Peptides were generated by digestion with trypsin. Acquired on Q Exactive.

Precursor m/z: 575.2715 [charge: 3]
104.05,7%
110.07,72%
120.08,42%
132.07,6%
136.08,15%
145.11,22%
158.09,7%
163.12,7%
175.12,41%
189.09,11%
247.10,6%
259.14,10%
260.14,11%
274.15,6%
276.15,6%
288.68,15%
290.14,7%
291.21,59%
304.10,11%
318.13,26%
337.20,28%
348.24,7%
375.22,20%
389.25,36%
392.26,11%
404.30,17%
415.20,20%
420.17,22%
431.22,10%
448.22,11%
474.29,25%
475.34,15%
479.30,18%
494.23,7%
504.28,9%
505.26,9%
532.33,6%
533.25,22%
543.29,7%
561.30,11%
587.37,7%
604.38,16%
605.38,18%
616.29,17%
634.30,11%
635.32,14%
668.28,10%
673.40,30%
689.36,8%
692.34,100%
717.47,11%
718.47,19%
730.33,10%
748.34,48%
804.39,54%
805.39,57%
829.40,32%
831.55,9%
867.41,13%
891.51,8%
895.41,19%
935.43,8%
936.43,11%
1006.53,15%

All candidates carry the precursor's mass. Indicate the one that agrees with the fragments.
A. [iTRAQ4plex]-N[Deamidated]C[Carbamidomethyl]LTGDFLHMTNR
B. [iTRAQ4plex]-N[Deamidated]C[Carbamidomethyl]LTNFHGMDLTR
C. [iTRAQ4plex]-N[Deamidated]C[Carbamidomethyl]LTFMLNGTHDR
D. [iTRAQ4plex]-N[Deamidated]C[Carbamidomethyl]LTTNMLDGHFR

Pick B, [iTRAQ4plex]-N[Deamidated]C[Carbamidomethyl]LTNFHGMDLTR. Ion types: b and y; matched: 5 for A, 14 for B, 5 for C and 5 for D.

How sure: near certain
Ion assignments:
mz,ion
692.34,y6
110.07,imm(H)
748.34,b5
120.08,imm(F)
175.12,y1
389.25,y3
829.40,y7
420.17,b2
145.11,cleaved tag
533.25,b3
415.20,y7²⁺
895.41,b6
616.29,b4-H2O
635.32,y5
867.41,a6
634.30,b4
260.14,b1
304.10,int GMD
259.14,y2-NH3
668.28,b10²⁺
730.33,b5-H2O
504.28,y4
505.26,a3
104.05,imm(M)
158.09,y1-NH3